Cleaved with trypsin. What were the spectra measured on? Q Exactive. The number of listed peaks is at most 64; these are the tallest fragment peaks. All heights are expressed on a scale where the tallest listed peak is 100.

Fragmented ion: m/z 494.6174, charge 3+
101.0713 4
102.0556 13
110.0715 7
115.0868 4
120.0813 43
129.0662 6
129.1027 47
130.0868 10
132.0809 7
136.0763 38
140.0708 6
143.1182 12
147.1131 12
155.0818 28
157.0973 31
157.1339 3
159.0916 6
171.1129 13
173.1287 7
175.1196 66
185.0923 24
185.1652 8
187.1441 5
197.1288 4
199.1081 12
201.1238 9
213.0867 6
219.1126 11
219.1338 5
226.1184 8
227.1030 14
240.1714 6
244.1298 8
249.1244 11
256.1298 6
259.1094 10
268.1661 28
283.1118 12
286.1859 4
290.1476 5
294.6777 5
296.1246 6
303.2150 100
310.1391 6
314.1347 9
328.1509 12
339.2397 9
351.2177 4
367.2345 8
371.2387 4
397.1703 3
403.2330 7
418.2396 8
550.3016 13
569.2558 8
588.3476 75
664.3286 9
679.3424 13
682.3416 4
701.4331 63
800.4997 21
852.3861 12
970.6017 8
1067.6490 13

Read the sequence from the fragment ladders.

At charge 3+, a precursor m/z of 494.6174 gives a neutral mass of 1480.830 Da.

The y series is read from the C-terminus and starts from water plus a proton (19.018):
y1 175.1196: +156.1018 = R
y2 303.2150: +128.0954 = K
y3 418.2396: +115.0246 = D
y5 588.3476: +170.1080 = a mass that would fit A + V, or G + L/I
y6 701.4331: +113.0855 = L/I
y7 800.4997: +99.0666 = V
y9 970.6017: +170.1020 = a mass that would fit A + V, or G + L/I
y10 1067.6490: +97.0473 = P
From: last y ion; to: whole peptide (MH+); difference: 414.19 = a gap (residues unknown)

The b series is read from the N-terminus and starts from a proton (1.007):
b2 185.0923: +184.0850 = a mass that would fit P + S
b3 314.1347: +129.0424 = E
b(n) 569.2558: +255.1211 = a gap (residues unknown)
b(n) 682.3416: +113.0858 = L/I

b 314.1347 plus y 1067.6490 differs from the neutral mass plus two protons by 101.06 = T
b 569.2558 plus y 970.6017 differs from the neutral mass plus two protons by 57.01 = G

From these steps alone: [gap 184.0850]ETPGLVL[gap 170.1080]DKR. L = Leu or Ile.

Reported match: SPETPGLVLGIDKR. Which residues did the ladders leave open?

184.0850 = SP (calculated 184.085)
170.1080 = GI (calculated 170.106)
The whole peptide comes to 1480.825 Da, against 1480.830 measured.

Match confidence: 0.99
Marked peaks: 102.06 imm. E, 143.12 int. GL-CO, 155.08 int. PG, 157.10 a2, 171.11 int. GL, 175.12 y1, 185.09 b2, 199.11 int. TP, 227.10 int. PE, 244.13 int. DK, 256.13 int. TPG, 268.17 int. PGL, 286.19 y2-NH3, 294.68 y5++, 296.12 b3-H2O, 303.22 y2, 310.14 int. PET-H2O, 314.13 b3, 328.15 int. PET, 351.22 y6++, 367.23 int. PGLV, 397.17 b4-H2O, 418.24 y3, 569.26 b6, 588.35 y5, 664.33 b7-H2O, 682.34 b7, 701.43 y6, 800.50 y7, 970.60 y9, 1067.65 y10